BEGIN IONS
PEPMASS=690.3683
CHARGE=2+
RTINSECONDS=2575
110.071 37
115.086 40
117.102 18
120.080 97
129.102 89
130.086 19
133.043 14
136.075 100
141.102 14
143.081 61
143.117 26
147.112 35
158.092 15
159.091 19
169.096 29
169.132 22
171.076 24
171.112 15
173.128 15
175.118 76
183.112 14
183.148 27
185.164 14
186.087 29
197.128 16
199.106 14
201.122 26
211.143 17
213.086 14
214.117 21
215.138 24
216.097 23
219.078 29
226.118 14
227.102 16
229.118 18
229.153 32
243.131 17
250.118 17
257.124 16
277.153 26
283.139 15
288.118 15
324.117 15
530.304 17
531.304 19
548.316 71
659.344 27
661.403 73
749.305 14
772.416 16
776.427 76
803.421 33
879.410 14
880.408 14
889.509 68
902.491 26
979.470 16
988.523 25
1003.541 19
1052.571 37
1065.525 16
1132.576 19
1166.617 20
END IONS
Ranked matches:
1. AAANYLDLPLYR - 50%
2. AAANYLDIPLYR - 50%
The sequence fits with Ile and with Leu.
Explained peaks (first sequence):
175.118 y1 +R
548.316 y4 +PLY
661.403 y5 +L
776.427 y6 +D
889.509 y7 +L
1052.571 y8 +Y
1166.617 y9 +N
143.081 b2 +AA
214.117 b3 +A
158.092 y1-NH3
530.304 y4-H2O
115.086 a2
257.124 internal AAN
136.075 Imm-Y

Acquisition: Experimental condition: organism: human gut metagenome; material: feces (ex vivo cultured gut microbiota). Cleaved with trypsin. Instrument: Orbitrap Exploris 480, HCD.